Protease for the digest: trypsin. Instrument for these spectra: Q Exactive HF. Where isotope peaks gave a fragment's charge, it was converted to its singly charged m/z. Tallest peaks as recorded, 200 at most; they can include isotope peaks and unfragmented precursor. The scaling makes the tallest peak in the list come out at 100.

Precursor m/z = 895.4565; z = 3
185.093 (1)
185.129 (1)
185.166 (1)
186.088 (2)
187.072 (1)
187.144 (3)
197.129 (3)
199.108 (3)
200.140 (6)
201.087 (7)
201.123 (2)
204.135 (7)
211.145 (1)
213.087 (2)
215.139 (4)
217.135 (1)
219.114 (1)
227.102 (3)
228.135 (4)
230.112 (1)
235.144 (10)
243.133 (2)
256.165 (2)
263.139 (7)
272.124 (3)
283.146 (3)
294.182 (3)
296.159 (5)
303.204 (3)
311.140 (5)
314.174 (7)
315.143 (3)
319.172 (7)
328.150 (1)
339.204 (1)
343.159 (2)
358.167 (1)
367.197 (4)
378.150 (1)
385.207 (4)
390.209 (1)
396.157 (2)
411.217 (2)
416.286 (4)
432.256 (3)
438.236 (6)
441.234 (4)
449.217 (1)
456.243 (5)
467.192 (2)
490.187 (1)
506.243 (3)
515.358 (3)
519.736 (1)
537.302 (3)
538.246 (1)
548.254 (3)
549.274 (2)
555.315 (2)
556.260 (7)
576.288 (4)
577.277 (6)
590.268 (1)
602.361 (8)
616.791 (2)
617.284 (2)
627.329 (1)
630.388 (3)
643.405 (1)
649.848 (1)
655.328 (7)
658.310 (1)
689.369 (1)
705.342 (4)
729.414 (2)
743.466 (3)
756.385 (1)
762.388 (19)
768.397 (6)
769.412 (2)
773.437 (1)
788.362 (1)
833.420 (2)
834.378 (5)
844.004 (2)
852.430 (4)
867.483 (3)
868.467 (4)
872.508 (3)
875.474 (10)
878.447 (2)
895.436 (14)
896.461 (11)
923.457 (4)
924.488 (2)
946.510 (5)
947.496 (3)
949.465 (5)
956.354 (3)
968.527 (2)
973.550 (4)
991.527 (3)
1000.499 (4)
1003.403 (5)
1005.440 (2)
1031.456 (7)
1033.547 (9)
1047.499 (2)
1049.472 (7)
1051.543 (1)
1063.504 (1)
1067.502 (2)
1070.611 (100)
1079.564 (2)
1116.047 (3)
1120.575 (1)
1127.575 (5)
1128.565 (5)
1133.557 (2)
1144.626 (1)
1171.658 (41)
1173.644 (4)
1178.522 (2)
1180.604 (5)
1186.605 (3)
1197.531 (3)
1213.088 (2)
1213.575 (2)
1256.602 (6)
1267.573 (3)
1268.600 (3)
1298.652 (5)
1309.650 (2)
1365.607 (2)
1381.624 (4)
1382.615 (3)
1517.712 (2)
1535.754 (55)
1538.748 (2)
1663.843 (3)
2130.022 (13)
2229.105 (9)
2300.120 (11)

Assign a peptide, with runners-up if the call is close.
EALAAVMTYAKPEEFSALC(+57.02)GLLGSR - 99%

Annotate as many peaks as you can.
b2 201.087, internal ALA 256.165, b3-H2O 296.159, b3 314.174, y3 319.172, b4-H2O 367.197, internal MTY-H2O 378.150, b4 385.207, internal MTY 396.157, y4 432.256, y8 2+ 438.236, b5 456.243, internal MTYA 467.192, b6-H2O 537.302, b6 555.315, y6 602.361, y12 2+ 655.328, y7 762.388, y24 3+ 852.430, y8 875.474, y9 946.510, y17 2+ 949.465, y10 1033.547, y11 1180.604, y12 1309.650, y14-H2O 1517.712, y14 1535.754, y15 1663.843, y19 2130.022, y20 2229.105, y21 2300.120